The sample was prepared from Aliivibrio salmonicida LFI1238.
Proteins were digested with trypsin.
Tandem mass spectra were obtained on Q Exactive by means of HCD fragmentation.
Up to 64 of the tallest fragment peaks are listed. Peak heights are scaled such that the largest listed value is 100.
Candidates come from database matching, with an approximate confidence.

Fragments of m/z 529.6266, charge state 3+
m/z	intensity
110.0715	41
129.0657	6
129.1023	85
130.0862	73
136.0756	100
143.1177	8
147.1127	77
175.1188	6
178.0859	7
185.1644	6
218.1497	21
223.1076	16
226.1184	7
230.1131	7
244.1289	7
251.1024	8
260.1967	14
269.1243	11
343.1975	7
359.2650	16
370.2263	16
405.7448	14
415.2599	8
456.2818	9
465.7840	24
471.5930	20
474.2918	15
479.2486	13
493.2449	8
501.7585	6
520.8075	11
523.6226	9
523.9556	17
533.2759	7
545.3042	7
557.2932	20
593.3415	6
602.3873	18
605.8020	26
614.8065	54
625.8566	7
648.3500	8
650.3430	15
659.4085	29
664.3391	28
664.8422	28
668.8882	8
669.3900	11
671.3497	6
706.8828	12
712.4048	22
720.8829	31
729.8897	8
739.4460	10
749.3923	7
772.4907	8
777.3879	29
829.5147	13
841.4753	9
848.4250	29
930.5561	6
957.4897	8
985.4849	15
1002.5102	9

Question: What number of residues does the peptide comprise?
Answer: 13 residues.

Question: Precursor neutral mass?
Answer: 1585.858 Da; that is (m/z − 1.00728) times 3.

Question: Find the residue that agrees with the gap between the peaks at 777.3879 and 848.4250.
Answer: The residue mass of alanine (A) is 71.0371, which matches the gap of 71.0371.

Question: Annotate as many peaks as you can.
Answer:
  147.1127 y1 +K
  260.1967 y2 +L
  359.2650 y3 +V
  474.2918 y4 +D
  602.3873 y5 +K
  739.4460 y6 +H
  370.2263 y6²⁺
  405.7448 y7²⁺ +A
  668.8882 y11²⁺
  712.4048 y12²⁺ +S
  251.1024 b2 +YS
  648.3500 b5 +LRQ
  777.3879 b6 +E
  848.4250 b7 +A
  985.4849 b8 +H
  493.2449 b8²⁺
  557.2932 b9²⁺ +K
  614.8065 b10²⁺ +D
  664.3391 b11²⁺ +V
  720.8829 b12²⁺ +L
  129.1023 y1-H2O
  130.0862 y1-NH3
  456.2818 y4-H2O
  605.8020 b10-H2O²⁺
  223.1076 a2
  749.3923 a6
  957.4897 a8
  523.6226 p-H2O³⁺
  523.9556 p-NH3³⁺
  244.1289 int. KD
  343.1975 int. KDV
  110.0715 imm H
  136.0756 imm Y
  664.8422 b11²⁺ isotope
  669.3900 y11²⁺ isotope

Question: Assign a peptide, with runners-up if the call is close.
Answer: YSLRQEAHKDVLK
Confidence: near certain, 99%